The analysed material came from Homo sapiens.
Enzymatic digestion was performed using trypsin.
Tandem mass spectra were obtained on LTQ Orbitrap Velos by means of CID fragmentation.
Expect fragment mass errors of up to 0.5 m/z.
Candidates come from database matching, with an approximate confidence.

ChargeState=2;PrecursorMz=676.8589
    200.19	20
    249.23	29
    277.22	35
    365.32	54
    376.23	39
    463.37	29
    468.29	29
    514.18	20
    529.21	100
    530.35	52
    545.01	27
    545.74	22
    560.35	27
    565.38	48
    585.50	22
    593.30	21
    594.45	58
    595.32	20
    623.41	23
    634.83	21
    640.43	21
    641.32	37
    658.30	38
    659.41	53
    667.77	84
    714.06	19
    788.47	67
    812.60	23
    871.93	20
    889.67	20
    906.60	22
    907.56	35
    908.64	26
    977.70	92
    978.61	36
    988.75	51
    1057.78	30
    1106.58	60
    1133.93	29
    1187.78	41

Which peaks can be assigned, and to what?
y3 +AQF 365.32, y5 +TV 565.38, y9 977.70, b2 +YL 277.22, b3 +V 376.23, b5 +PS 560.35, b7 +DI 788.47, b8 +T 889.67, b9 +V 988.75, b11 +AQ 1187.78, a2 249.23, precursor-H2O 2+ 667.77, y9 isotope 978.61

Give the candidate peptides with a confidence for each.
YLVPSDITVAQF - 99%